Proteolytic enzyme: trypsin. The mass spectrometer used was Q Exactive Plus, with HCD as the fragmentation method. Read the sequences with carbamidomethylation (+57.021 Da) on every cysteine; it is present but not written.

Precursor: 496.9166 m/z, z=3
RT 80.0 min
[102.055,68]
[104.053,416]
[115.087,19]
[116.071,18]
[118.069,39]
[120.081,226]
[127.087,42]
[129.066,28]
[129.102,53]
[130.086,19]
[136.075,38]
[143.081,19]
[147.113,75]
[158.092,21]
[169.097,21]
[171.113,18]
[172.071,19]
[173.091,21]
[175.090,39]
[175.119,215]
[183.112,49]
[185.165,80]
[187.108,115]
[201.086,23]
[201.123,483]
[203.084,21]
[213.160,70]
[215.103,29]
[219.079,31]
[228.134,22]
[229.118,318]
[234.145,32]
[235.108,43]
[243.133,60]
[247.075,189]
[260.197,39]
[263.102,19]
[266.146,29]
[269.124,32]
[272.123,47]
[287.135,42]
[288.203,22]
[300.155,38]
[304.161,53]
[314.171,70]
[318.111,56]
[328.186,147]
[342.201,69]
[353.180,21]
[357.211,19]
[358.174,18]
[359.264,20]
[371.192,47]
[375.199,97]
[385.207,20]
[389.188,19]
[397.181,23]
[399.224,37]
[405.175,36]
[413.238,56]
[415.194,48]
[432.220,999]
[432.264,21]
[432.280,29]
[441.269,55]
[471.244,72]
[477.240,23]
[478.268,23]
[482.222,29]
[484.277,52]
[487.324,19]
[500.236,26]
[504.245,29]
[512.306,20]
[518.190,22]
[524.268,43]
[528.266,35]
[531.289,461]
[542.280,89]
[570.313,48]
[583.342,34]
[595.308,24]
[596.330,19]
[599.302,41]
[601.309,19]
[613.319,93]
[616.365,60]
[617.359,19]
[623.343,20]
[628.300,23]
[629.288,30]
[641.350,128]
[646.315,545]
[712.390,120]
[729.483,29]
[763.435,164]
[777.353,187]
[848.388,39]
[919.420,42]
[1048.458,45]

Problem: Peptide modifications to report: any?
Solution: No, none.

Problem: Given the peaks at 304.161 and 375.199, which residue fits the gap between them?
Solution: Measured gap 71.038 versus residue mass 71.037: a match to alanine (A).

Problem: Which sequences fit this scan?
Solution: VEVLEAAMDVGAER
Estimated confidence: very high, 99%

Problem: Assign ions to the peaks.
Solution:
y1 175.119
y2 304.161
y3 375.199
y4 432.220
y5 531.289
y5^2 266.146
y6 646.315
y7 777.353
y8 848.388
y9 919.420
b2 229.118
b3 328.186
b4 441.269
b5 570.313
b6 641.350
b7 712.390
y1-NH3 158.092
y2-NH3 287.135
y3-NH3 358.174
y4-NH3 415.194
y6-H2O 628.300
y6-NH3 629.288
b6-H2O 623.343
a2 201.123
int(AA-CO) 115.087
int(GA) 129.066
int(AA) 143.081
int(EA-CO) 173.091
int(AM-CO) 175.090
int(VL-CO) 185.165
int(DV-CO) 187.108
int(EA) 201.086
int(AM) 203.084
int(VL) 213.160
int(DV) 215.103
int(MD-CO) 219.079
int(VGA) 228.134
int(LE) 243.133
int(MD) 247.075
int(EAA) 272.123
int(LEA) 314.171
int(AMD) 318.111
int(EVL) 342.201
int(LEAA) 385.207
int(VLEA) 413.238
int(EVLE) 471.244
immonium E 102.055
immonium M 104.053

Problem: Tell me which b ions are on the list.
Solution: b2, b3, b4, b5, b6 and b7.

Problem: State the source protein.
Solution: Nucleoid-associated protein (AXG93_2752s1560, A0A176VUT9), residues 224 to 237.